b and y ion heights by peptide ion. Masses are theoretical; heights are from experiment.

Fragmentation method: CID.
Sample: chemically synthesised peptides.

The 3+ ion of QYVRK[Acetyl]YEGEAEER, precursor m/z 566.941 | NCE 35
175.119,3% y1
252.624,1% y4 2+
274.153,1% b4 2+
292.129,2% b2
304.162,28% y2
317.146,1% y5 2+
345.656,10% y6 2+
391.198,2% b3
410.178,4% y7 2+
433.204,21% y3
440.737,8% b6 2+
491.709,7% y8 2+
504.241,42% y4
505.259,32% b7 2+
533.769,3% b8 2+
547.299,7% b4
598.291,11% b9 2+
633.284,14% y5
633.809,4% b10 2+
654.813,16% y10 2+
690.305,100% y6
698.331,6% b11 2+
704.347,28% y11 2+
717.404,2% b5
762.852,1% b12 2+
785.878,2% y12 2+
819.348,40% y7
880.468,2% b6
982.411,2% y8
1009.510,2% b7

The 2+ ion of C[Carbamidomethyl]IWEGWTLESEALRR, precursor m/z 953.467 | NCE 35
444.304,1% y3
460.201,5% b3
487.275,1% y8 2+
515.341,11% y4
537.799,1% y9 2+
589.244,6% b4
630.838,4% y10 2+
644.384,2% y5
646.265,4% b5
659.349,100% y11 2+
723.870,6% y12 2+
731.416,26% y6
816.910,8% y13 2+
832.345,5% b6
860.458,4% y7
866.412,1% b14 2+
873.452,5% y14 2+
933.392,5% b7
973.543,2% y8
1046.476,1% b8
1074.590,5% y9
1175.519,4% b9
1317.691,6% y11
1446.734,1% y12
1731.816,11% b14

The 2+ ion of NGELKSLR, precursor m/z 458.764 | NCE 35
172.072,22% b2
175.119,10% y1
288.203,9% y2
301.114,56% b3
308.711,16% y5 2+
315.166,1% b6 2+
373.232,10% y6 2+
375.235,73% y3
401.743,71% y7 2+
414.198,17% b4
503.330,71% y4
542.293,2% b5
616.414,100% y5
629.325,2% b6
742.409,5% b7
745.457,13% y6
802.478,3% y7